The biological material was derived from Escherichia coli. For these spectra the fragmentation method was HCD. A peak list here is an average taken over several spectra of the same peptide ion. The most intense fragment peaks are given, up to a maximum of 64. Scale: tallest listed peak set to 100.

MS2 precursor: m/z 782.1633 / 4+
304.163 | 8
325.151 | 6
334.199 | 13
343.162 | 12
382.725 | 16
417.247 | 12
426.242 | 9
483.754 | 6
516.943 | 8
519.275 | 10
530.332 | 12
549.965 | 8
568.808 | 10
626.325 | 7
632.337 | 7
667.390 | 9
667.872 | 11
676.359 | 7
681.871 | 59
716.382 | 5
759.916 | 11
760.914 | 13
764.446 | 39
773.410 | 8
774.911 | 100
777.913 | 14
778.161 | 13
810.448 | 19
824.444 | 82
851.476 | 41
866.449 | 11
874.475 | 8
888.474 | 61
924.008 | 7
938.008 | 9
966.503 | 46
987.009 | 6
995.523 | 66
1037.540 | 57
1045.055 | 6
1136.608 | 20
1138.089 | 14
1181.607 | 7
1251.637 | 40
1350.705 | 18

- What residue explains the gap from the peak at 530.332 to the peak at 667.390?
  Taking the difference yields 137.058, in agreement with histidine (H), residue mass 137.059.

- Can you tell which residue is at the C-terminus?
  R (arginine).

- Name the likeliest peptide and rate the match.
  * TTARPRPPMPASVWVQVDVADSPHLIER [0.99]

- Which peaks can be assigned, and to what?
  304.163: y2; 334.199: y5²⁺; 343.162: internal QVD; 382.725: y6²⁺; 417.247: y3; 426.242: y7²⁺; 483.754: y8²⁺; 516.943: b14³⁺; 519.275: y9²⁺; 530.332: y4; 549.965: b15³⁺; 568.808: y10²⁺; 626.325: y11²⁺; 632.337: b12²⁺; 667.390: y5; 676.359: internal PRPPMP; 681.871: b13²⁺; 764.446: y6; 774.911: b14²⁺; 777.913: parent-NH3⁴⁺; 778.161: parent-NH3⁴⁺ 13C; 824.444: b15²⁺; 851.476: y7; 888.474: b16²⁺; 938.008: b17²⁺; 966.503: y8; 987.009: b18-NH3²⁺; 995.523: b18²⁺; 1037.540: y9; 1045.055: b19²⁺; 1136.608: y10; 1138.089: b21²⁺; 1181.607: b22²⁺; 1251.637: y11; 1350.705: y12

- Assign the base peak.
  m/z 774.911, ion b14²⁺, the first 14 residues (TTARPRPPMPASVW), charge 2+.

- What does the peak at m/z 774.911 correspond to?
  m/z 774.911 is identified as b14²⁺, representing the first 14 residues (TTARPRPPMPASVW), charge 2+.